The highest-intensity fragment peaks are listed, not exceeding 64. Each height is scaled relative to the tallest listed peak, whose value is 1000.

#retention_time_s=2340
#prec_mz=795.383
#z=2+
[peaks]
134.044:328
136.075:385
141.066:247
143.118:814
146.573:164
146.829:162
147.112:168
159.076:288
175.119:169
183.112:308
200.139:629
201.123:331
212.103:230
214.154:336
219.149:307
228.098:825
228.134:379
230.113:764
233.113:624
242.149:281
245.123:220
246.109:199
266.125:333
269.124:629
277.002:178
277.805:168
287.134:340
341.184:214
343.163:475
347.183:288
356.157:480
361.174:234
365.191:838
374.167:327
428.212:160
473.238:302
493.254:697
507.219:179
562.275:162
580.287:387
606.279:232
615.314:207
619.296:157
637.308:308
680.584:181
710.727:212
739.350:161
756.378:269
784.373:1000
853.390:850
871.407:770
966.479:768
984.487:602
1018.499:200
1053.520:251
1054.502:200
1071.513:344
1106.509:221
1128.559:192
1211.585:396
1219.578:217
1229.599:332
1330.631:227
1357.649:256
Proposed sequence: NLHQSGFSLSGTQVD
Probability correct: 0.99
Next best: none close
Formula: C67H104N20O25
Theoretical neutral mass: 1588.7481 Da
Bonds covered: 13 of 14
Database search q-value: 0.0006
Protein: Dihydropyrimidinase-related protein 3 (Dpysl3, Q62188)
Residues: 532-546
Organism: Mus musculus
Measured neutral mass: 1588.751 Da
Order taken from the database: N1-L2
Interpreted peaks:
ion	m/z
y1	134.04
y2	233.11
y3	361.17
y6	606.28
b2	228.13
b3	365.19
b4	493.25
b5	580.29
b6	637.31
b7	784.37
b8	871.41
b9	984.49
b10	1071.51
b11	1128.56
b12	1229.60
b13	1357.65
y3-H2O	343.16
b3-H2O	347.18
b5-H2O	562.28
b6-H2O	619.30
b8-H2O	853.39
b9-H2O	966.48
b10-H2O	1053.52
b10-NH3	1054.50
b12-H2O	1211.59
a2	200.14
a7	756.38
int. GT-H2O	141.07
int. GT	159.08
int. SL-H2O	183.11
int. SL	201.12
int. TQ-H2O	212.10
int. SGT-H2O	228.10
int. TQ	230.11
int. SGT	246.11
int. HQ	266.13
int. GTQ-H2O	269.12
int. GTQ	287.13
int. SGTQ	374.17

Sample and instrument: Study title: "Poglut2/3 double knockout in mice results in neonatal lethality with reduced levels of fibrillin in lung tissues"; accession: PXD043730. Sample from Mus musculus. Protease used: trypsin. Spectra were recorded on Q Exactive using HCD fragmentation.